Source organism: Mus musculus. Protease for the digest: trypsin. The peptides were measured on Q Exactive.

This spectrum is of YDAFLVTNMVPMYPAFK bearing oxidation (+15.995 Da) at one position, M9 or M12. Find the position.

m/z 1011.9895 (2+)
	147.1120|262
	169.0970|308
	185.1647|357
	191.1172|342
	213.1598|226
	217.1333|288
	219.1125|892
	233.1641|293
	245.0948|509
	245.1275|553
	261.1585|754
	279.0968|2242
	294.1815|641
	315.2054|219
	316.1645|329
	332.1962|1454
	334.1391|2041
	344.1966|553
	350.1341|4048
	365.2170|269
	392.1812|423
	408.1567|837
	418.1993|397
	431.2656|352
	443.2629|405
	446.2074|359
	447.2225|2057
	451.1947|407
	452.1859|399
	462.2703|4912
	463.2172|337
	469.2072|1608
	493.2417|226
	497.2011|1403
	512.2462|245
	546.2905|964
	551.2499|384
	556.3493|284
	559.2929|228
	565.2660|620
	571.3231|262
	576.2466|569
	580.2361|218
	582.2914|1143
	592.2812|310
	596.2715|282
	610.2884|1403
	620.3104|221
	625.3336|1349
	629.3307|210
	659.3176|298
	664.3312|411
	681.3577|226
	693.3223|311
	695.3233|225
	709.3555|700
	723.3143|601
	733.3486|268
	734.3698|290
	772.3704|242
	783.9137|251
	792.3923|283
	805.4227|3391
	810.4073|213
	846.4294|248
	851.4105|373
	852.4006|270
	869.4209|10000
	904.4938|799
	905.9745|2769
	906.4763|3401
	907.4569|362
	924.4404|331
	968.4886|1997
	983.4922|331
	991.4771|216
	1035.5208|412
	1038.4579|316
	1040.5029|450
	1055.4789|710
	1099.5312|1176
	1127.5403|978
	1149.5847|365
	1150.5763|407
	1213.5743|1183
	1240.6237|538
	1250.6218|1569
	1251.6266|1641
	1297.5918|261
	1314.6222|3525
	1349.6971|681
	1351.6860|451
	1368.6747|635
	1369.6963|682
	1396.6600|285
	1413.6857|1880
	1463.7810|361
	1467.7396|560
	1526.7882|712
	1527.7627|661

Ion(s) y7 at 869.4209, y8 at 968.4886 and b9 at 1055.4789: match for M12, no match for M9. The location is M12: YDAFLVTNMVPM(+15.99)YPAFK.

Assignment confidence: confident
Peak identities: 147.1120: y1, 169.0970: int PA, 191.1172: int AF-CO, 219.1125: int AF, 233.1641: int FL-CO, 245.0948: int PM(+15.99), 261.1585: int FL, 279.0968: b2, 294.1815: y2, 316.1645: int PAF, 332.1962: int AFL, 334.1391: int DAF, 350.1341: b3, 365.2170: y3, 408.1567: int PM(+15.99)Y, 431.2656: int AFLV, 446.2074: int VTNM, 447.2225: int DAFL, 462.2703: y4, 469.2072: a4, 497.2011: b4, 576.2466: int PM(+15.99)YPA, 582.2914: a5, 592.2812: b5-H2O, 610.2884: b5, 625.3336: y5, 681.3577: a6, 709.3555: b6, 723.3143: int PM(+15.99)YPAF, 772.3704: y6, 792.3923: b7-H2O, 805.4227: y7-CH4SO, 810.4073: b7, 852.4006: y7-NH3, 869.4209: y7, 904.4938: y8-CH4SO, 924.4404: b8, 968.4886: y8, 1038.4579: b9-NH3, 1055.4789: b9, 1099.5312: y9, 1213.5743: y10, 1250.6218: y11-CH4SO, 1251.6266: y11-CH4SO 13C, 1297.5918: y11-NH3, 1314.6222: y11, 1349.6971: y12-CH4SO, 1396.6600: y12-NH3, 1413.6857: y12, 1526.7882: y13
Another precursor seems to contribute: LVPFVVQLSGHLAQETER, charge 2, m/z 1012.05; its peaks: 213.1598: b2, 556.3493: b5, 733.3486: y6, 846.4294: y7, 983.4922: y8, 1127.5403: y10, 1240.6237: y11